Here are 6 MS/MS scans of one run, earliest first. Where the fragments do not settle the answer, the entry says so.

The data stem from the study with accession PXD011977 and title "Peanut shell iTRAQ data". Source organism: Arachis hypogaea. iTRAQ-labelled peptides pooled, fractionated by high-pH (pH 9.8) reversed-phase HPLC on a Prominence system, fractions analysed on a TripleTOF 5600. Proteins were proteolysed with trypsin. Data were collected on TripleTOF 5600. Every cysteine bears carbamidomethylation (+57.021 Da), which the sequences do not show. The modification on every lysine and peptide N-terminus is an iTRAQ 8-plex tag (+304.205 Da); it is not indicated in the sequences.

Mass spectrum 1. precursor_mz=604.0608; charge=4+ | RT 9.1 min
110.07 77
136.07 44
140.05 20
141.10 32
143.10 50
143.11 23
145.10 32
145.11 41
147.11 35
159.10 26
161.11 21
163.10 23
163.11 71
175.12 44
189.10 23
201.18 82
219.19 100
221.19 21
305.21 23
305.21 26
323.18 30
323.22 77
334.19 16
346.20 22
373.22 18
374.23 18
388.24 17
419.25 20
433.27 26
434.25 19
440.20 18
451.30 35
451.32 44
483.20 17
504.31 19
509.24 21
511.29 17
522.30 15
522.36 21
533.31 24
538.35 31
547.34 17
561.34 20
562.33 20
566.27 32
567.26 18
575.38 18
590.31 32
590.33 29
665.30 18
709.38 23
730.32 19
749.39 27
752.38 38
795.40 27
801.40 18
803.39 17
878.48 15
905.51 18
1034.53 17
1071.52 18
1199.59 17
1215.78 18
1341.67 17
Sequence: no confident match

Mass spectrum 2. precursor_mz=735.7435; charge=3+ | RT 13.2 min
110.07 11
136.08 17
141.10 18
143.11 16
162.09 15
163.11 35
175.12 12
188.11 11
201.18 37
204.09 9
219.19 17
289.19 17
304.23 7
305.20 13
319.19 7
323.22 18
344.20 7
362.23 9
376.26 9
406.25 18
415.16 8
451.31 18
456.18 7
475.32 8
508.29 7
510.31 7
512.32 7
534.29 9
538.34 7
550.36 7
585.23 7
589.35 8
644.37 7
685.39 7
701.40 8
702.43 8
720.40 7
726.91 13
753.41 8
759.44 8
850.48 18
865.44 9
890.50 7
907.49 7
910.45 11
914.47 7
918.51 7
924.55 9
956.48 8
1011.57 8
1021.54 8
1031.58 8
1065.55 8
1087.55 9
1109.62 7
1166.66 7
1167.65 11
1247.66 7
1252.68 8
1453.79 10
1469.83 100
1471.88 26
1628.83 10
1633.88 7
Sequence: not identified

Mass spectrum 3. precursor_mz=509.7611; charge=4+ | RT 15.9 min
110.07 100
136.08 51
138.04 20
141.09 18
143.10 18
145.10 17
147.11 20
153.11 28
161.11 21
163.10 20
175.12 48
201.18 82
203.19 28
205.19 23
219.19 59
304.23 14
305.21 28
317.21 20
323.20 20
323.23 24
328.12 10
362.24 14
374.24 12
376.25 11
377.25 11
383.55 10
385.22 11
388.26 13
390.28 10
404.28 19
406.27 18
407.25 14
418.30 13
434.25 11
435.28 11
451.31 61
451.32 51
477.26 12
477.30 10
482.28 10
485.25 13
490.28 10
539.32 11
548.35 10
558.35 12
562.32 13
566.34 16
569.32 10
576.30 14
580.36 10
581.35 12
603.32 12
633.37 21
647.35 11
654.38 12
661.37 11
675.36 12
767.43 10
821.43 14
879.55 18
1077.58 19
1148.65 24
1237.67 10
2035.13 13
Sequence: no reliable match

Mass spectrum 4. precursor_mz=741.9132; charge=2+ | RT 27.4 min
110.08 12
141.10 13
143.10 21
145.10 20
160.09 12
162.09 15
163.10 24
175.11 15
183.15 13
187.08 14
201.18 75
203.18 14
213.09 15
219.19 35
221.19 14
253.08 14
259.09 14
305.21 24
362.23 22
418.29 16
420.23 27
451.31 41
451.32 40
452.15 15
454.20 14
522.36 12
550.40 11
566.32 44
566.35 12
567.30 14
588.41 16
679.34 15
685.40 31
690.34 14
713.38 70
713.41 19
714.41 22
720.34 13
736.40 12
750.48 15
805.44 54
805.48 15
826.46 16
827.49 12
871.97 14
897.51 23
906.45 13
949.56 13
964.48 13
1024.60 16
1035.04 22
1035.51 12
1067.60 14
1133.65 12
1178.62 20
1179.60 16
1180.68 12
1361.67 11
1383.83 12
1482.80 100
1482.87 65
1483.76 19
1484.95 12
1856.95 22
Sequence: unknown

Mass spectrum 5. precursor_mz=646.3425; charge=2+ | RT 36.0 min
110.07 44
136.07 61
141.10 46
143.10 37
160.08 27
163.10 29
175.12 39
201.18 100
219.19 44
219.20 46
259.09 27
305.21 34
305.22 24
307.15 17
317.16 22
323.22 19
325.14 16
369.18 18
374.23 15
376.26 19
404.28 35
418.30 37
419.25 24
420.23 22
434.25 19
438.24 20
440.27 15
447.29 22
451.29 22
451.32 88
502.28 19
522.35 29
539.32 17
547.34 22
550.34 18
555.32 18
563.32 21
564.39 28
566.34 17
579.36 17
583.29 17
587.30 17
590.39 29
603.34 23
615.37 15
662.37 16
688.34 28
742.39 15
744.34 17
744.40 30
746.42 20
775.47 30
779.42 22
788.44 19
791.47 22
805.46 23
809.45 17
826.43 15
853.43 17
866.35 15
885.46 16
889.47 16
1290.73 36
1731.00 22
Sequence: not identified

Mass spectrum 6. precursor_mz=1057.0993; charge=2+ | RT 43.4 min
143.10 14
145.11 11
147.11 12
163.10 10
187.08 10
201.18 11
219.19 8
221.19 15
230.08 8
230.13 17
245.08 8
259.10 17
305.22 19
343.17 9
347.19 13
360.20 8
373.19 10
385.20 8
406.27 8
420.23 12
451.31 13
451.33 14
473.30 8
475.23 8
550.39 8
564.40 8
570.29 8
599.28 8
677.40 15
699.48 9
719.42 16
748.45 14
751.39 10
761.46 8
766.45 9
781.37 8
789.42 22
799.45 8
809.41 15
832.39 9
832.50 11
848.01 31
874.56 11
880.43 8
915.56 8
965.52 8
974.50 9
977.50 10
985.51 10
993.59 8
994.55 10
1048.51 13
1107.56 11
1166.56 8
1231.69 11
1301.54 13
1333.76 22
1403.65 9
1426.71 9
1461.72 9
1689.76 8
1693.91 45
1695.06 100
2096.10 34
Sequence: unknown